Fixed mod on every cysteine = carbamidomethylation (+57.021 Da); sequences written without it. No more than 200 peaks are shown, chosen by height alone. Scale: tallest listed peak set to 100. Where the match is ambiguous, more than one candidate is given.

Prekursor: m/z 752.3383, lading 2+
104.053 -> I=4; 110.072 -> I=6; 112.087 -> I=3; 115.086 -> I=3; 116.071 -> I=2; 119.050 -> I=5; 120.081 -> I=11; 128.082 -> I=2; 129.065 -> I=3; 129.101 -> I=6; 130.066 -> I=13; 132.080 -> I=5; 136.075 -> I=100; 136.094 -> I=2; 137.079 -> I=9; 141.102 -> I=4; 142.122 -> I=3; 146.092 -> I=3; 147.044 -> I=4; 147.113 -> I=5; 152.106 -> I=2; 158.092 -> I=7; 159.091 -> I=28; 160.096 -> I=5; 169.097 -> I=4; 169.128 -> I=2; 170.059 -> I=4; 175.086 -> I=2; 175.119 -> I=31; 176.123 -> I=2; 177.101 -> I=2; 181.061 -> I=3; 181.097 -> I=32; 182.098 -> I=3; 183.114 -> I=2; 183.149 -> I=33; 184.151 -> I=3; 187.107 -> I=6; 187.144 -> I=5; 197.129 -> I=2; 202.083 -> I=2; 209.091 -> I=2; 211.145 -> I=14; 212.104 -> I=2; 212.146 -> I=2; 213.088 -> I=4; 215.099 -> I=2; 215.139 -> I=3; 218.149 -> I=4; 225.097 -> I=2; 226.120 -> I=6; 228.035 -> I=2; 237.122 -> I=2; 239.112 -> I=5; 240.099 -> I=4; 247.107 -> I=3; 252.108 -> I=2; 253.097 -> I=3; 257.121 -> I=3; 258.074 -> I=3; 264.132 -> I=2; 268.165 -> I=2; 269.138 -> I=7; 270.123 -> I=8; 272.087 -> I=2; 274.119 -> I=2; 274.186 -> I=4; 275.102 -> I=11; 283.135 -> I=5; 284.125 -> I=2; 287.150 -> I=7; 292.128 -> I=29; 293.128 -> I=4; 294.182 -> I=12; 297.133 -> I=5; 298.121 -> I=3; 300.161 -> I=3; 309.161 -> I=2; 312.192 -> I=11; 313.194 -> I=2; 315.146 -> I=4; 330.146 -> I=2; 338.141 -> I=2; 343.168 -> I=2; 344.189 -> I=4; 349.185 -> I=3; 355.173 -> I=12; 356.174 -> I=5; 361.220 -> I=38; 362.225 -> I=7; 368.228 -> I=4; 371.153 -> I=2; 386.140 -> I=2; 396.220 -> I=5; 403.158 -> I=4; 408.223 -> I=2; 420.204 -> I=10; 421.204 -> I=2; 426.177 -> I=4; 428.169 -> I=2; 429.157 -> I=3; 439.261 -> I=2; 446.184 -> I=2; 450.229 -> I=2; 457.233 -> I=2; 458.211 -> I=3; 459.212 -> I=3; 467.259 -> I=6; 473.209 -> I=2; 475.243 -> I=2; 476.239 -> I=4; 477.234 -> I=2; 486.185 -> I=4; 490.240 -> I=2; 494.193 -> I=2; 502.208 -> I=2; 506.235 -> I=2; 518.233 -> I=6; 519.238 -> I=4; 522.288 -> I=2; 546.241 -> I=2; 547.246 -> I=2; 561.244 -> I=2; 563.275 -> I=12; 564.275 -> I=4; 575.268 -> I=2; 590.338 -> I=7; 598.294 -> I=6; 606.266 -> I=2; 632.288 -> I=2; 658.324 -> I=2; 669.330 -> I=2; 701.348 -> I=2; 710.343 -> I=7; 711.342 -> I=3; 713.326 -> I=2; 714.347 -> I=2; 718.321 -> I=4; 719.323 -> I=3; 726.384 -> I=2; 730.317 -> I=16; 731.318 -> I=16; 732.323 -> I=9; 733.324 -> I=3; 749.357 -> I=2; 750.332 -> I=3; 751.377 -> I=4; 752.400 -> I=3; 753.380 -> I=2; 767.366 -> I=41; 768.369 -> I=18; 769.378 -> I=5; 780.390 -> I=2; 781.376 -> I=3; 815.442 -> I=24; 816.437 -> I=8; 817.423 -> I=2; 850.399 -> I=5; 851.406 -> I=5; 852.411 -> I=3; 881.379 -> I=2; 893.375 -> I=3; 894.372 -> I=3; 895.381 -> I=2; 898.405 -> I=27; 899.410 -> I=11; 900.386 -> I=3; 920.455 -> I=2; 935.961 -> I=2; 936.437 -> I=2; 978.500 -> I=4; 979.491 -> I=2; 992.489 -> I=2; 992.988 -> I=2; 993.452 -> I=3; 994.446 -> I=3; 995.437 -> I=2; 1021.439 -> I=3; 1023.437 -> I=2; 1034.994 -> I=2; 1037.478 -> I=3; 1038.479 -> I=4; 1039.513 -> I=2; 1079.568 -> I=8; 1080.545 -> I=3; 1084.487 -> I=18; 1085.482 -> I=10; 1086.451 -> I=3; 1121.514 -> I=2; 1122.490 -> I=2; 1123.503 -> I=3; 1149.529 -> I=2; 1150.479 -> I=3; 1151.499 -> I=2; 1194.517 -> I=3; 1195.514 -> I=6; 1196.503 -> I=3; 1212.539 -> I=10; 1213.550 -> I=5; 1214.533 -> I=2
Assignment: YQQWMGFSDSVR
Reliability: very strong
Runners-up: none in contention
Modifications: none
Precursor error: +0.5 ppm
Matched intensity: 45%
Backbone bonds with an ion: 10 of 11
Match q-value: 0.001
Neutral mass: 1502.662 Da
Specificity: one end was not made by the enzyme
Stretches of unproven order: Y1-Q2
Peak labels: immonium Y = 136.075, y7 = 767.366, y3 = 361.220, y1 = 175.119, b2 = 292.128, immonium W = 159.091, y8 = 898.405, y9 = 1084.487, y7 isotope = 768.369, y5 = 563.275, b2-NH3 = 275.102, immonium F = 120.081, y8 isotope = 899.410, y9 isotope = 1085.482, y10 = 1212.539, immonium Y isotope = 137.079, y6 = 710.343, y3 isotope = 362.225, y1-NH3 = 158.092, internal-QW-CO = 287.150, y10-NH3 = 1195.514, internal-SV = 187.107, y10 isotope = 1213.550, immonium W isotope = 160.096, y7 2nd isotope = 769.378, internal-QW = 315.146, y2 = 274.186, internal-SV-H2O = 169.097, y4 = 476.239, y5 isotope = 564.275, immonium M = 104.053, b3-NH3 = 403.158, y3-NH3 = 344.189, internal-QQ = 257.121, y6 isotope = 711.342, y10-H2O = 1194.517, y4-NH3 = 459.212, y7-NH3 = 750.332, immonium R-NH3 = 112.087, y1 isotope = 176.123, b2-H2O = 274.119, y8-NH3 = 881.379, y7-H2O = 749.357, internal-QWM = 446.184, a2 = 264.132, b4 = 606.266

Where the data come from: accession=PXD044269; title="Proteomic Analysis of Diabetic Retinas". Species sampled: Mus musculus. Peptides were generated by digestion with trypsin. Mass spectrometer LTQ Orbitrap Velos, fragmentation HCD.